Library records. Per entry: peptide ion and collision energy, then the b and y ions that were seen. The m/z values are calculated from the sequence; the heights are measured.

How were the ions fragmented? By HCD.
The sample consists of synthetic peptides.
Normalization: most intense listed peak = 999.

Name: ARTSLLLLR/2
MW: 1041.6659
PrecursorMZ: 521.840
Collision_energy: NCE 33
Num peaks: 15
175.119 999 y1
228.146 190 b2
288.203 100 y2
329.193 60 b3
378.242 70 b7++
401.287 120 y3
486.322 130 y8++
514.371 190 y4
529.309 130 b5
627.455 170 y5
642.393 789 b6
714.487 350 y6
755.477 799 b7
815.535 919 y7
868.561 500 b8

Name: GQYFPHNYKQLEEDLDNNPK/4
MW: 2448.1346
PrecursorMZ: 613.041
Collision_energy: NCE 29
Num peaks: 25
147.113 111 y1
186.087 652 b2
244.166 305 y2
349.151 97 b3
350.685 42 y6++
358.208 42 y3
472.251 291 y4
587.278 555 y5
593.783 28 y10++
619.631 278 y15+++
651.982 999 y16+++
700.362 305 y6
701.004 139 y17+++
721.860 55 y12++
730.331 28 b6
755.359 389 y18+++
803.391 42 y13++
815.389 305 y7
860.413 194 y14++
875.397 55 b14++
928.942 111 y15++
944.432 291 y8
977.469 486 y16++
1073.475 166 y9
1186.559 69 y10

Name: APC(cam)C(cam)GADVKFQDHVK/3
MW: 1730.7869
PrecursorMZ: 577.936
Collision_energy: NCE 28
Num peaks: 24
147.113 167 y1
169.097 167 b2
246.181 74 y2
329.128 111 b3
383.240 185 y3
387.201 92 y6++
451.248 167 y7++
489.158 55 b4
498.267 55 y4
500.782 999 y8++
546.180 37 b5
617.217 37 b6
622.325 148 y11++
626.326 111 y5
675.284 55 b12++
702.340 315 y12++
732.244 444 b7
743.814 148 b13++
773.394 592 y6
782.356 795 y13++
793.348 92 b14++
830.882 185 y14++
901.489 92 y7
1000.557 37 y8

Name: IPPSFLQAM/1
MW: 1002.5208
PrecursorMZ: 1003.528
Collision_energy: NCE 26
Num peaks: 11
211.144 110 b2
308.197 20 b3
349.154 20 y3
395.229 40 b4
542.297 310 b5
609.307 20 y5
655.381 420 b6
783.440 440 b7
793.391 250 y7
854.477 529 b8
890.444 999 y8

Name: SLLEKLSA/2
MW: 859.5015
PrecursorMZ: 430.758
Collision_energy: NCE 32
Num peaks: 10
177.087 180 y2
201.123 999 b2
290.171 80 y3
314.207 60 b3
330.700 90 y6++
418.266 659 y4
547.309 669 y5
571.345 400 b5
660.393 849 y6
684.429 70 b6

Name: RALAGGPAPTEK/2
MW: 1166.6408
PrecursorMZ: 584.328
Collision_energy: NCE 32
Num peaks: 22
147.113 160 y1
276.155 140 y2
312.185 110 b7++
341.230 20 b3
347.703 60 b8++
377.203 50 y3
396.230 20 b9++
412.267 30 b4
446.754 20 b10++
469.288 30 b5
474.256 450 y4
526.310 180 b6
545.293 20 y5
623.362 40 b7
642.346 30 y6
694.399 999 b8
699.367 20 y7
756.389 30 y8
827.426 20 y9
892.500 140 b10
1011.547 20 y11
1021.543 200 b11

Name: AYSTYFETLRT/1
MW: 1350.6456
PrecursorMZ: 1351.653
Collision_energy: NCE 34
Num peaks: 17
235.108 494 b2
276.167 279 y2
322.140 204 b3
389.251 623 y3
423.187 333 b4
490.298 999 y4
586.251 215 b5
619.341 150 y5
733.319 129 b6
766.409 150 y6
862.362 97 b7
929.473 226 y7
963.409 129 b8
1030.520 129 y8
1076.494 54 b9
1117.552 172 y9
1232.595 859 b10

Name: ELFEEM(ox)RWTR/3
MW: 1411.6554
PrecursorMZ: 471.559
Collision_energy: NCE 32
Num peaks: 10
175.119 151 y1
243.134 75 b2
276.167 57 y2
309.677 57 y4++
383.195 207 y5++
447.716 490 y6++
462.246 94 y3
512.237 999 y7++
585.772 999 y8++
642.314 75 y9++

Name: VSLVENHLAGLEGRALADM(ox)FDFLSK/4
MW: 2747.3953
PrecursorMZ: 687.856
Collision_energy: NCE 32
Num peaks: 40
147.113 233 y1
187.108 821 b2
234.145 739 y2
300.192 192 b3
347.229 219 y3
390.206 55 b7++
399.260 41 b4
446.748 27 b8++
452.218 110 y7++
482.267 27 b9++
494.297 383 y4
609.324 110 y5
660.351 68 b13++
703.026 137 y19+++
714.033 27 b20+++
715.361 27 y12++
741.041 178 y20+++
743.872 260 y13++
756.393 110 y6
773.920 55 b15++
784.055 356 y21+++
808.393 150 y14++
817.078 712 y22+++
830.462 137 b16++
854.772 725 y23+++
864.935 82 y15++
883.783 999 y24+++
892.489 41 b8
893.446 397 y16++
903.428 137 y7
923.495 55 b18++
928.964 780 y17++
963.526 55 b9
985.506 342 y18++
1018.455 27 y8
1054.036 123 y19++
1089.492 27 y9
1111.057 123 y20++
1133.631 41 b11
1175.578 123 y21++

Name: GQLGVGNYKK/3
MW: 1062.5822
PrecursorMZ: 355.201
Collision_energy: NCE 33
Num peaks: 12
147.113 979 y1
186.087 420 b2
275.208 340 y2
305.171 120 y5++
354.706 90 y6++
383.216 80 y7++
438.271 200 y3
439.758 70 y8++
552.314 120 y4
609.336 999 y5
708.404 80 y6
765.425 350 y7

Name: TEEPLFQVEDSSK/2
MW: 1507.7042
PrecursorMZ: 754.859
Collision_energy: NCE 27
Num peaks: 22
147.113 20 y1
231.098 999 b2
234.145 40 y2
321.177 70 y3
360.140 450 b3
436.204 90 y4
457.193 50 b4
470.225 40 y8++
526.767 20 y9++
565.246 200 y5
570.277 60 b5
575.293 999 y10++
639.814 110 y11++
664.315 240 y6
717.345 50 b6
792.373 260 y7
845.404 20 b7
939.442 330 y8
944.472 20 b8
1052.526 90 y9
1149.579 899 y10
1278.621 170 y11

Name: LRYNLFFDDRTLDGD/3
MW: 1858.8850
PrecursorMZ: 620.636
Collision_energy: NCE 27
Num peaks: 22
134.045 270 y1
191.066 110 y2
306.093 340 y3
330.695 90 b5++
404.229 70 b6++
419.177 60 y4
477.763 30 b7++
527.228 110 y9++
547.299 220 b4
660.383 999 b5
670.841 80 b10++
676.326 50 y6
721.365 150 b11++
777.907 749 b12++
791.353 240 y7
807.451 619 b6
835.420 250 b13++
863.931 509 b14++
906.380 599 y8
954.520 40 b7
1053.448 739 y9
1200.517 40 y10